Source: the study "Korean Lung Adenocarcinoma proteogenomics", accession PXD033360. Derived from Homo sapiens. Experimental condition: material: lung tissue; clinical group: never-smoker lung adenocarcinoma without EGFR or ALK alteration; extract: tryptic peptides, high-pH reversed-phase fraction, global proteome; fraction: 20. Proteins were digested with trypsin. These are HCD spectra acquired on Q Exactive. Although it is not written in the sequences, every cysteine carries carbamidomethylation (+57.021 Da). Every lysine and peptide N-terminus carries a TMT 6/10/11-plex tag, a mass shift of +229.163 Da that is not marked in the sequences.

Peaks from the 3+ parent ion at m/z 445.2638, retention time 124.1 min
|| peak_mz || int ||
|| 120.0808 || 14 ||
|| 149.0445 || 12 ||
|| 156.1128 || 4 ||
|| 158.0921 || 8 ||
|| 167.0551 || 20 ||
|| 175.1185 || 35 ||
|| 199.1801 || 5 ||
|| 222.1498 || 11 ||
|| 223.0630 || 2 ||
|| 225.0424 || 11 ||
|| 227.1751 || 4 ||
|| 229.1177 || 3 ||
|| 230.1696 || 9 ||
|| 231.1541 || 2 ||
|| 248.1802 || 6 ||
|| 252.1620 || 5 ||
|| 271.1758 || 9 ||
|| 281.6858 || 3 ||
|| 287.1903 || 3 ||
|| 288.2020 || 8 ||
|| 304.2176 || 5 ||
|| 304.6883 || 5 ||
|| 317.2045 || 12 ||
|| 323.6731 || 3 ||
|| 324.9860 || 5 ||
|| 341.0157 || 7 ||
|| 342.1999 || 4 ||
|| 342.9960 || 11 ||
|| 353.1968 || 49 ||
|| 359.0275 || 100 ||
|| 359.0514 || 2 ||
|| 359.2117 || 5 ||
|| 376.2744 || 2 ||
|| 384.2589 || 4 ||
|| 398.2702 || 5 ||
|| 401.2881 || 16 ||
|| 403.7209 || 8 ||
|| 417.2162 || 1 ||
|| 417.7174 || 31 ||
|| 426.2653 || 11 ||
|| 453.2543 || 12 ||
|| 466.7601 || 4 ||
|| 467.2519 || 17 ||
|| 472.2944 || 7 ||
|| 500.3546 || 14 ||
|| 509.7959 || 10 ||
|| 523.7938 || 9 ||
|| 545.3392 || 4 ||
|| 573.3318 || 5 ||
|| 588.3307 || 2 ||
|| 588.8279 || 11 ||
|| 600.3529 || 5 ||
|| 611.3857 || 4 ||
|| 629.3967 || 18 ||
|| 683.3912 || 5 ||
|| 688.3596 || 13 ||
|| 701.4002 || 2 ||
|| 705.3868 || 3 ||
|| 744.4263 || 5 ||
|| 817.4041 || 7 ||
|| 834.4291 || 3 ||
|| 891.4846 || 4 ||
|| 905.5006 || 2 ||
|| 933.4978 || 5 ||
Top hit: GRFDEVLIR, almost certain, 99%
Formula: C57[13C]4H101N16[15N]O16; Monoisotopic mass: 1332.7717 Da; Error: -1.6 ppm; Intensity explained: 53%; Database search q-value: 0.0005; Species: Homo sapiens; Measured neutral mass: 1332.770 Da; Peptide ends: one end was not made by the enzyme; Residues the ladder does not order: none
Annotated peaks:
b4(2+) 353.1968
y1 175.1185
b5(2+) 417.7174
y5 629.3967
b6(2+) 467.2519
y3 401.2881
imm(F) 120.0808
y4 500.3546
b4-NH3 688.3596
b2(2+) 222.1498
b2-NH3 426.2653
tag ion 230.1696
b7(2+) 523.7938
y2-NH3 271.1758
y1-NH3 158.0921
y2 288.2020
b5-NH3 817.4041
int LI-CO 199.1801
b6 933.4978
y6 744.4263
b3-NH3 573.3318
y5-H2O 611.3857
int EVL 342.1999
int LI 227.1751
y7 891.4846
y3-NH3 384.2589
b1 287.1903
b4 705.3868
int EV 229.1177
b5 834.4291
a6 905.5006